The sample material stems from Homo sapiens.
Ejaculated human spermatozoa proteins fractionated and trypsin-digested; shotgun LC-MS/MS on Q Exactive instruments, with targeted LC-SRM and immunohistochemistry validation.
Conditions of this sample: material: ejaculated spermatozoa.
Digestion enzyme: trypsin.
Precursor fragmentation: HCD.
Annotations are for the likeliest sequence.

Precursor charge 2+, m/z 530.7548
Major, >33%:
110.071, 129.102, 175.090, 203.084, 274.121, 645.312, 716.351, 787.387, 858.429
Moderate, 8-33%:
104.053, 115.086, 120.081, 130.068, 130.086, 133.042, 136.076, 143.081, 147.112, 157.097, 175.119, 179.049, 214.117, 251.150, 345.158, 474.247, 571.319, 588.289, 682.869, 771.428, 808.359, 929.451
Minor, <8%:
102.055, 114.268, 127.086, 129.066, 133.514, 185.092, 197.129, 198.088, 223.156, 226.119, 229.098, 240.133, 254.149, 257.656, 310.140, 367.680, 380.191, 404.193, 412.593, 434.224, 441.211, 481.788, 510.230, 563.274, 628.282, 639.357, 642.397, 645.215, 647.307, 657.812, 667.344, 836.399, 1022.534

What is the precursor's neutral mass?
1059.495 Da [(m/z − 1.00728) × 2].

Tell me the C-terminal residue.
The residue is arginine (R).

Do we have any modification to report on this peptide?
Yes. On the peptide: carbamidomethylation on C9.

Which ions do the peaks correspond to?
- 175.119: y1
- 434.224: y3
- 588.289: y5
- 645.312: y6
- 716.351: y7
- 787.387: y8
- 858.429: y9
- 929.451: y10
- 203.084: b2
- 274.121: b3
- 345.158: b4
- 628.282: y6-NH3
- 175.090: a2
- 115.086: AA-CO internal
- 129.066: AG internal
- 143.081: AA internal
- 214.117: AAA internal
- 104.053: immonium M
- 133.042: immonium C(cam)

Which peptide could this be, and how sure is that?
MAAAAGGPC(cam)VR
Assignment confidence: secure